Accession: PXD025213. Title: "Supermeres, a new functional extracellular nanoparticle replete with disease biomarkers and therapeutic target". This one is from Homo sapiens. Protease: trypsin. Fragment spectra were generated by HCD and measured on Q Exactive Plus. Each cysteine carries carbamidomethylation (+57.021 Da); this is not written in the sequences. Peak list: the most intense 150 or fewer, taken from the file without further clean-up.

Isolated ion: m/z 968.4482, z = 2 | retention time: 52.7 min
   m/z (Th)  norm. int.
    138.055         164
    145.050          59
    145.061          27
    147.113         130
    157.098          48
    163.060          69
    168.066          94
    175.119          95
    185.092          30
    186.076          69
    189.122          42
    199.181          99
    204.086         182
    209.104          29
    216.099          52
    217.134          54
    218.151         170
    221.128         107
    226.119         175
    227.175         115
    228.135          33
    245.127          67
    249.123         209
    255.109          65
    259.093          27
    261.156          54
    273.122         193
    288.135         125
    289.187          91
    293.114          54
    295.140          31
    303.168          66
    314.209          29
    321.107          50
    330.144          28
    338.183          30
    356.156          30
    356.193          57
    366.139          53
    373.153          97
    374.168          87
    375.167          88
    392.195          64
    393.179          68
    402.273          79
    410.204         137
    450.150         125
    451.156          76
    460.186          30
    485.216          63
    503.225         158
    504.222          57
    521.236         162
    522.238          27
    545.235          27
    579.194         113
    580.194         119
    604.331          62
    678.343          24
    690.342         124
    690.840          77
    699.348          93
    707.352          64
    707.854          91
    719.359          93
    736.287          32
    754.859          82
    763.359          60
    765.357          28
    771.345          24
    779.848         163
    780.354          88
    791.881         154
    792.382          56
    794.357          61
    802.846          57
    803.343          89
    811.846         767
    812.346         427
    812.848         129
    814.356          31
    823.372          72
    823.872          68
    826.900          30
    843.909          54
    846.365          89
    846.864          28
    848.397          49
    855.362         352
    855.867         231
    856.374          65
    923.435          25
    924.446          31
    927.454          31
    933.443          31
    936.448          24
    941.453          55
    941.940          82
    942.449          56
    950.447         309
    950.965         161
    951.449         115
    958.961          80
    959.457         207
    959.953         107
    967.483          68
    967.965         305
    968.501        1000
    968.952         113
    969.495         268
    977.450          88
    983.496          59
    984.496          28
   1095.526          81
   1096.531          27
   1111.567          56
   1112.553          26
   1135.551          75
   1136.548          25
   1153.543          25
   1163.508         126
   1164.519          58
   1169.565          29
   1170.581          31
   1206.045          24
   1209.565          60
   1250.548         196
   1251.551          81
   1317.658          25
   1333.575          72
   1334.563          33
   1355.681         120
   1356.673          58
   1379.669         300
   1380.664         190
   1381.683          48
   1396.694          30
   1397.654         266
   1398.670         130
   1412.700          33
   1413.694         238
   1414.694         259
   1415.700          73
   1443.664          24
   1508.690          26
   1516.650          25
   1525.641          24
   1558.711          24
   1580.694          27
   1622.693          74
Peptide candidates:
- LLSPQM[Oxidation]SGEEEDSDLAAK | secure, 99%
Modifications: oxidation on M6 | Calculated mass: 1934.8779 Da | Explained intensity: 31% | Bond coverage: 13 of 17 | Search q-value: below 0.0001 | Protein match: Huntingtin (HTT, P42858) | Neutral mass: 1934.882 Da
Explained peaks:
y1 147.11
a2 199.18
y2 218.15
b2 227.18
y3 289.19
b3 314.21
int. PQM[Oxidation] 373.15
y4 402.27
int. SPQM[Oxidation] 460.19
y10-NH3++ 545.24
y6 604.33
y7 719.36
y15-CH4SO++ 779.85
y15-CH4SO++ isotope 780.35
y15-H2O++ 802.85
y15-NH3++ 803.34
y15++ 811.85
y15++ isotope 812.35
y15++ 2nd isotope 812.85
y16-H2O++ 846.37
y16-H2O++ isotope 846.86
y8 848.40
y16++ 855.36
y16++ isotope 855.87
y16++ 2nd isotope 856.37
parent-CH4SO++ 936.45
b9-H2O 941.45
b9-H2O isotope 942.45
b9 959.46
y9 977.45
b11-CH4SO 1153.54
y11 1163.51
y11 isotope 1164.52
y12 1250.55
y12 isotope 1251.55
y13-CH4SO 1333.58
y14 1525.64
y15 1622.69